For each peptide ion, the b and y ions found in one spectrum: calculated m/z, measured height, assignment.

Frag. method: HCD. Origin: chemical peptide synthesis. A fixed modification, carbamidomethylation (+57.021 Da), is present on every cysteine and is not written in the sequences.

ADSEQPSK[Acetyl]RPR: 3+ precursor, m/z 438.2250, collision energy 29
175.119  2.0% = y1+
187.071  12.0% = b2+
272.172  4.0% = y2+
343.209  2.0% = y5++
391.735  32.0% = y6++
455.764  22.0% = y7++
520.286  16.0% = y8++
563.802  100.0% = y9++
621.315  45.0% = y10++
782.463  3.0% = y6+

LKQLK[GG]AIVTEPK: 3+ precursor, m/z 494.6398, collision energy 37
147.113  12.0% = y1+
242.186  11.0% = b2+
244.166  100.0% = y2+
363.237  2.0% = b5++
370.245  22.0% = b3+
373.208  4.0% = y3+
398.756  1.0% = b6++
474.256  25.0% = y4+
483.329  10.0% = b4+
573.324  38.0% = y5+
684.914  2.0% = y11++
686.408  15.0% = y6+
725.467  2.0% = b5+
757.445  16.0% = y7+
796.504  13.0% = b6+
909.588  2.0% = b7+
999.583  2.0% = y8+

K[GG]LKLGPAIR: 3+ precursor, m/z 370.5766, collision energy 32
175.119  39.0% = y1+
228.650  59.0% = y4++
242.666  2.0% = b3++
257.161  8.0% = y5++
288.203  22.0% = y2+
299.208  7.0% = b4++
356.229  9.0% = b2+
359.240  87.0% = y3+
377.750  2.0% = y7++
456.293  100.0% = y4+
484.324  28.0% = b3+
513.314  80.0% = y5+
597.408  8.0% = b4+
626.398  20.0% = y6+
654.430  8.0% = b5+
754.493  5.0% = y7+
867.577  4.0% = y8+

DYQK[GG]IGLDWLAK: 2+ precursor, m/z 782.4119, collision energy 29
147.113  11.0% = y1+
218.150  20.0% = y2+
279.098  12.0% = b2+
331.234  10.0% = y3+
407.156  13.0% = b3+
517.313  19.0% = y4+
579.338  5.0% = y9++
632.340  12.0% = y5+
643.367  12.0% = y10++
649.294  18.0% = b4+
724.898  7.0% = y11++
745.424  6.0% = y6+
762.378  12.0% = b5+
802.446  100.0% = y7+
819.400  2.0% = b6+
915.530  66.0% = y8+
932.484  3.0% = b7+
1047.510  2.0% = b8+
1157.668  31.0% = y9+
1233.590  2.0% = b9+
1285.726  3.0% = y10+
1346.674  2.0% = b10+

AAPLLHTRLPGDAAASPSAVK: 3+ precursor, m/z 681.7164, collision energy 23
143.081  7.4% = b2+
147.113  14.8% = y1+
240.134  11.1% = b3+
353.218  14.8% = b4+
430.759  7.4% = b8++
466.302  18.5% = b5+
487.301  18.5% = b9++
501.303  3.7% = y5+
535.777  14.8% = y12++
588.335  7.4% = y6+
603.361  7.4% = b6+
621.851  29.6% = b12++
657.370  11.1% = b13++
659.372  11.1% = y7+
670.370  14.8% = y14++
692.888  14.8% = b14++
720.894  37.0% = y15++
728.407  7.4% = b15++
730.409  11.1% = y8+
771.923  11.1% = b16++
789.423  100.0% = y16++
801.446  14.8% = y9+
845.965  37.0% = y17++
899.484  11.1% = b19++
902.507  14.8% = y18++
916.473  3.7% = y10+
949.018  7.4% = b20++
951.034  33.3% = y19++
973.594  7.4% = b9+
1070.548  14.8% = y12+

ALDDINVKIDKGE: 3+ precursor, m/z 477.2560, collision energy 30
148.060  3.0% = y1+
185.128  17.0% = b2+
205.082  8.0% = y2+
300.155  1.0% = b3+
333.177  7.0% = y3+
345.195  2.0% = y6++
448.204  8.0% = y4+
451.751  10.0% = y8++
508.293  22.0% = y9++
561.288  10.0% = y5+
565.806  19.0% = y10++
623.320  100.0% = y11++
679.862  12.0% = y12++
689.383  22.0% = y6+
788.451  10.0% = y7+
902.494  15.0% = y8+
1015.578  2.0% = y9+

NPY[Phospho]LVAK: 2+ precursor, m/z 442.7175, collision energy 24
147.113  14.0% = y1+
212.103  3.0% = b2+
218.150  34.0% = y2+
317.218  13.0% = y3+
385.696  100.0% = y6++
430.302  4.0% = y4+
568.217  3.0% = b4+
667.285  3.0% = b5+
673.332  12.0% = y5+
738.322  2.0% = b6+
770.385  12.0% = y6+

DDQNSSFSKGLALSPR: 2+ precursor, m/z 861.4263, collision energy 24
175.119  2.0% = y1+
231.061  3.0% = b2+
272.172  22.0% = y2+
359.120  10.0% = b3+
359.204  41.0% = y3+
472.288  15.0% = y4+
473.163  12.0% = b4+
543.325  32.0% = y5+
560.195  13.0% = b5+
625.349  10.0% = y12++
647.227  3.0% = b6+
656.409  9.0% = y6+
682.370  20.0% = y13++
713.430  55.0% = y7+
746.399  100.0% = y14++
794.295  4.0% = b7+
803.913  62.0% = y15++
841.525  18.0% = y8+
881.327  5.0% = b8+
928.557  42.0% = y9+
1009.422  3.0% = b9+
1075.626  13.0% = y10+
1162.658  24.0% = y11+
1179.528  9.0% = b11+
1249.690  12.0% = y12+
1450.681  3.0% = b14+

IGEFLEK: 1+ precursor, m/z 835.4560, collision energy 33
147.113  26.0% = y1+
171.113  28.0% = b2+
276.155  40.0% = y2+
300.155  88.0% = b3+
389.239  58.0% = y3+
447.224  100.0% = b4+
536.308  52.0% = y4+
560.308  25.0% = b5+
665.350  11.0% = y5+
689.350  11.0% = b6+
722.372  29.0% = y6+